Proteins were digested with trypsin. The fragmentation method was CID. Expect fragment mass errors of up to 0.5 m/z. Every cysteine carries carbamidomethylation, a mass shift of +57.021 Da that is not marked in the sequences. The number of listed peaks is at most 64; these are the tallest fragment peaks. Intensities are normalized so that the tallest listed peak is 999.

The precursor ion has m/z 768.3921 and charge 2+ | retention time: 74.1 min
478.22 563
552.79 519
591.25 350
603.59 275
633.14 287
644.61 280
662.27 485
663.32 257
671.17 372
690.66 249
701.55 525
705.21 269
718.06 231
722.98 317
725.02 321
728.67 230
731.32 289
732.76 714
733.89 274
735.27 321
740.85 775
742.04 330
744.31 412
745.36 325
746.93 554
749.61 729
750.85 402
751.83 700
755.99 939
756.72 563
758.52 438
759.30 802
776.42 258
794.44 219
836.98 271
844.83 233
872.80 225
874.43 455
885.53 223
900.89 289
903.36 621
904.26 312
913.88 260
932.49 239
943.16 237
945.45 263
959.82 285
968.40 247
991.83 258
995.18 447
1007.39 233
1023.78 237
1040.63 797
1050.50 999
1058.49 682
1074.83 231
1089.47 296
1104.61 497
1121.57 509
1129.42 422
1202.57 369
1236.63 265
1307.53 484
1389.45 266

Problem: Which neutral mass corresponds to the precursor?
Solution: In daltons, 1534.770, from (m/z − 1.00728) × 2.

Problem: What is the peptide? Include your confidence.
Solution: VEADAFQLALAEMK - 0.99

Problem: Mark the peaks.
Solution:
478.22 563 y4
552.79 519 none
591.25 350 y5
603.59 275 none
633.14 287 b6
644.61 280 none
662.27 485 y6
663.32 257 y6 iso1
671.17 372 none
690.66 249 none
701.55 525 none
705.21 269 none
718.06 231 none
722.98 317 none
725.02 321 none
728.67 230 none
731.32 289 none
732.76 714 none
733.89 274 none
735.27 321 none
740.85 775 none
742.04 330 none
744.31 412 none
745.36 325 none
746.93 554 none
749.61 729 none
750.85 402 none
751.83 700 none
755.99 939 none
756.72 563 none
758.52 438 none
759.30 802 p-H2O++
776.42 258 none
794.44 219 none
836.98 271 none
844.83 233 none
872.80 225 none
874.43 455 b8
885.53 223 none
900.89 289 none
903.36 621 y8
904.26 312 y8 iso1
913.88 260 none
932.49 239 none
943.16 237 none
945.45 263 b9
959.82 285 none
968.40 247 none
991.83 258 none
995.18 447 none
1007.39 233 none
1023.78 237 none
1040.63 797 none
1050.50 999 y9
1058.49 682 b10
1074.83 231 none
1089.47 296 none
1104.61 497 none
1121.57 509 y10
1129.42 422 none
1202.57 369 none
1236.63 265 y11
1307.53 484 y12
1389.45 266 none

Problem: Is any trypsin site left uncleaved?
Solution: It has none.